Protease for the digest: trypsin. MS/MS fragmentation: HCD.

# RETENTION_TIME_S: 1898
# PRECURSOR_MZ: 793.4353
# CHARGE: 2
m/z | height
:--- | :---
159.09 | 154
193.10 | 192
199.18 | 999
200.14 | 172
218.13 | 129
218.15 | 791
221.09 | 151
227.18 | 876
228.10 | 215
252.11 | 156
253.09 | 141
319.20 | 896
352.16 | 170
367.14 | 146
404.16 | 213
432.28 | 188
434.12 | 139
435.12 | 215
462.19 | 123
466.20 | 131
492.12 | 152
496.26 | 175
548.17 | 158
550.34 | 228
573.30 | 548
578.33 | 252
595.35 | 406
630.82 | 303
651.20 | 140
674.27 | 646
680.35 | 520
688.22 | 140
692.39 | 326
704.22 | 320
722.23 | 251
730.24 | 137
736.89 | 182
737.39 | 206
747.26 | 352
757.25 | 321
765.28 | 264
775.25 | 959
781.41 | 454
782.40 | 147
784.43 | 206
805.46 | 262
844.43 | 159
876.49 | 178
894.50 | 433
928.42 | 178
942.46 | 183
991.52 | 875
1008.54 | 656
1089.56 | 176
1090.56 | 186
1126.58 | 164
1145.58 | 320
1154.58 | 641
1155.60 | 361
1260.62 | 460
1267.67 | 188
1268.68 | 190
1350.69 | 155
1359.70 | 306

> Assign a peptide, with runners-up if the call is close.
LIVDHNIADYITAK [0.99]

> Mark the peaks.
199.18 a2, 200.14 y2-H2O, 218.15 y2, 227.18 b2, 252.11 HN internal, 253.09 DH internal, 319.20 y3, 352.16 VDH internal, 367.14 DHN internal, 432.28 y4, 466.20 VDHN internal, 496.26 b9^2, 550.34 a5, 573.30 y10^2, 578.33 b5, 595.35 y5, 630.82 y11^2, 680.35 y12^2, 736.89 y13^2, 737.39 y13^2 iso1, 781.41 y7, 784.43 prec-H2O^2, 805.46 b7, 876.49 b8, 894.50 y8, 991.52 b9, 1008.54 y9, 1145.58 y10, 1154.58 b10, 1260.62 y11, 1267.67 b11, 1268.68 b11 iso1, 1350.69 b12-H2O, 1359.70 y12

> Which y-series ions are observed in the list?
y2, y3, y4, y5, y7, y8, y9, y10, y11, y12 and y13.

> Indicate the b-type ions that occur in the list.
b2, b5, b7, b8, b9, b10 and b11.